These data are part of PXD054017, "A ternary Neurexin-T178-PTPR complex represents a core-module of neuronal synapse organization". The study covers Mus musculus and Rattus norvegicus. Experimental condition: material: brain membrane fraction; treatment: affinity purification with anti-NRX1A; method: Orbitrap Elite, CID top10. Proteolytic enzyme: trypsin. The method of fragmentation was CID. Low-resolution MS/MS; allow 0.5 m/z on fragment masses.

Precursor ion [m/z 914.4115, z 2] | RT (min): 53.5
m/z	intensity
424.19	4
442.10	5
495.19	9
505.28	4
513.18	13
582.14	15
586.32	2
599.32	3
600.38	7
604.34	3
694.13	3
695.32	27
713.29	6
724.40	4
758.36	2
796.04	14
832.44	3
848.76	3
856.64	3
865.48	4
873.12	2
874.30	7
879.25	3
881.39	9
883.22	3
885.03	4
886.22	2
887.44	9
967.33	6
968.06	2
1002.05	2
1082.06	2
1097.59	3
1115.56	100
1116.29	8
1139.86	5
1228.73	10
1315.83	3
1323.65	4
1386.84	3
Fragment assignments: y_10 = 1115.56, b_7-18 = 695.32, b_6-18 = 582.14, b_5 = 513.18, y_11 = 1228.73, b_5-18 = 495.19, b_6 = 600.38, b_7 = 713.29, b_4 = 442.10, b_4-18 = 424.19, y_4 = 505.28, b_13 = 1323.65, y_5 = 604.34, y_10-18 = 1097.59, y_7 = 832.44, y_13 = 1386.84, y_14^2 = 758.36, y_5-18 = 586.32
Ranked matches: {"[Gln->pyro-Glu]-QNSEASLPGEDIVEDNK": "confident"}
PTMs: cyclisation to pyroglutamate on the N-terminus
Elemental formula: C75H118N20O33
Precursor mass error: -4.7 ppm
Intensity explained: 69%
Bonds covered: 8 of 16
Stretches of unproven order: Q1-S3, P8-E10, D11-I12, E14-K17